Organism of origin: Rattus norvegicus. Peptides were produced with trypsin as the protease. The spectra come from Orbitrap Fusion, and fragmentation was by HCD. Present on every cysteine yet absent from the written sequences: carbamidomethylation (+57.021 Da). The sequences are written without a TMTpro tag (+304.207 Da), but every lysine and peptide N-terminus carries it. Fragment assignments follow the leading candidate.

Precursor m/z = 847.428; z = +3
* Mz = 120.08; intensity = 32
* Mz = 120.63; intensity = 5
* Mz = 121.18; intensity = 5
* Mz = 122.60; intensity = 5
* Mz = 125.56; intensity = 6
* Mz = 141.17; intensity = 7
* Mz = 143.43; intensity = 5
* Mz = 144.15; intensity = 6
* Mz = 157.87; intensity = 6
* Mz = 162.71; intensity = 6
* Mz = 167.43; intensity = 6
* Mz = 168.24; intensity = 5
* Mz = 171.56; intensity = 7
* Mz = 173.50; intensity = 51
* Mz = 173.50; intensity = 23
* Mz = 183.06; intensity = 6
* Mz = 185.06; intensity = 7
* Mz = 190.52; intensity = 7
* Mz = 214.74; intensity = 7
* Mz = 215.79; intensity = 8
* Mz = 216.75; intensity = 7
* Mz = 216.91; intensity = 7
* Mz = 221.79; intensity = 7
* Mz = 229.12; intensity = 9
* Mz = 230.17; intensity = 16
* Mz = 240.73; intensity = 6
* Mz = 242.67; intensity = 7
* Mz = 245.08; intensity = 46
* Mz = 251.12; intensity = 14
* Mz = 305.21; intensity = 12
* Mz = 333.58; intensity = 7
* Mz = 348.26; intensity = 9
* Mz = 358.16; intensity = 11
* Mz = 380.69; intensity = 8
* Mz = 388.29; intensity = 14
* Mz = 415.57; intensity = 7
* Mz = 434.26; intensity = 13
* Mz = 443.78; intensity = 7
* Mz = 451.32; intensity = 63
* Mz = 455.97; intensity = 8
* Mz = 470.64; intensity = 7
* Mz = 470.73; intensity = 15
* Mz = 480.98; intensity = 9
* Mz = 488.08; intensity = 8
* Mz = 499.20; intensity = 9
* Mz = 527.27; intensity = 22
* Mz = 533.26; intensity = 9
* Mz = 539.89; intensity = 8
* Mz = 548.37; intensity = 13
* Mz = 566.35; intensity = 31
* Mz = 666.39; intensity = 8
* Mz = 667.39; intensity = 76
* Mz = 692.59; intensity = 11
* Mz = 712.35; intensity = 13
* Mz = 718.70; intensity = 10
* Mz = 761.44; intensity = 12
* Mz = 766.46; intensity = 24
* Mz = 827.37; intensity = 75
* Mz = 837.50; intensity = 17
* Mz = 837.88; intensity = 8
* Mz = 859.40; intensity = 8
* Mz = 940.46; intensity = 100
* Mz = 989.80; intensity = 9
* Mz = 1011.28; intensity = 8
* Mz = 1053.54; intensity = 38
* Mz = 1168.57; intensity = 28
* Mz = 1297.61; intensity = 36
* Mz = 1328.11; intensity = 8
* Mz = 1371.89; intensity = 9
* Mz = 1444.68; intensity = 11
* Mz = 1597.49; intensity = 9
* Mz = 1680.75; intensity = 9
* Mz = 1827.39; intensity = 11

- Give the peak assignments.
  {"imm(F)": 120.08, "int. DL": 229.12, "int. DE": 245.08, "whole tag": 305.21, "int. LDE": 358.16, "b1": 434.26, "y1": 451.32, "y2": 566.35, "y3": 667.39, "b3": 712.35, "y4": 766.46, "b4": 827.37, "y5": 837.50, "b5": 940.46, "b6": 1053.54, "b7": 1168.57, "b8": 1297.61, "b9": 1444.68}

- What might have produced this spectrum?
  EYDDLLDEFMQAVTDK
P(correct): 0.99
Other candidates: -